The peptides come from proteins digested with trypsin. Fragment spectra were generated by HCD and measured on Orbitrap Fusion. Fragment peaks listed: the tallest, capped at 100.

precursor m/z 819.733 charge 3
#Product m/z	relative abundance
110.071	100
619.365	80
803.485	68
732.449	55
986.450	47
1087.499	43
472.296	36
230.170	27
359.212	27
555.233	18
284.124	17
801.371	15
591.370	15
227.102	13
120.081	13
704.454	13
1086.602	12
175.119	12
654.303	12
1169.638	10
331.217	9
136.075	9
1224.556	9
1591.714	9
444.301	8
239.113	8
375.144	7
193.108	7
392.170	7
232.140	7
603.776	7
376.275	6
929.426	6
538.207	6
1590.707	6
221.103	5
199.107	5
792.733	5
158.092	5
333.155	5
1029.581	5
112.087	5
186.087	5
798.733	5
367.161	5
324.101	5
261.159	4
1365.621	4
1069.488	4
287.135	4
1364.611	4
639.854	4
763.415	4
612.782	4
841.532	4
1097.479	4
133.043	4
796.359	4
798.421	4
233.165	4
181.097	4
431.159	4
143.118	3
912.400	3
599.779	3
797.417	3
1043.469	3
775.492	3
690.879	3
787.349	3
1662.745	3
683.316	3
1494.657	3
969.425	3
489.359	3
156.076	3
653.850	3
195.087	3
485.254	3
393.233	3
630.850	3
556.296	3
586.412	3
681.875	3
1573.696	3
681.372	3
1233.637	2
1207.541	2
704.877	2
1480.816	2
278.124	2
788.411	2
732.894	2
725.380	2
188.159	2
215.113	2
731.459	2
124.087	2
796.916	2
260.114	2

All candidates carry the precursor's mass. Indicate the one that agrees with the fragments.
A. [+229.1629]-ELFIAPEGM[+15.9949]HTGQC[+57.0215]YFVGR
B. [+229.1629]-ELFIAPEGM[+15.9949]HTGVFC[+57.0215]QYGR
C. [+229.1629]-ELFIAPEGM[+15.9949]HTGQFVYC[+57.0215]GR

It is C, [+229.1629]-ELFIAPEGM[+15.9949]HTGQFVYC[+57.0215]GR.

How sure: 0.99
Identified fragments:
mz,ion
110.071,imm. H
112.087,imm. R-NH3
120.081,imm. F
133.043,imm. C(cam)
136.075,imm. Y
158.092,y1-NH3
175.119,y1
186.087,int. GQ
199.107,int. PE-CO
215.113,y2-NH3
221.103,int. HT-H2O
227.102,int. PE
230.170,tag ion
232.140,y2
233.165,int. LF-CO
239.113,int. HT
261.159,int. LF
284.124,int. PEG
287.135,int. TGQ
324.101,int. YC[+57.0215]
331.217,a1
333.155,int. GQF
359.212,b1
375.144,y3-NH3
392.170,y3
431.159,int. PEGM[+15.9949]
444.301,a2
472.296,b2
538.207,y4-NH3
555.233,y4
591.370,a3
603.776,y10-H2O^2+
612.782,y10^2+
619.365,b3
654.303,y5
704.454,a4
732.449,b4
775.492,a5
801.371,y6
803.485,b5
912.400,y7-NH3
929.426,y7
969.425,y8-NH3
986.450,y8
1029.581,b7
1069.488,y9-H2O
1086.602,b8
1087.499,y9
1169.638,b9-CH4SO
1224.556,y10
1233.637,b9
1364.611,y12-CH4SO
1365.621,y12-CH4SO isotope
1590.707,y14-CH4SO
1591.714,y14-CH4SO isotope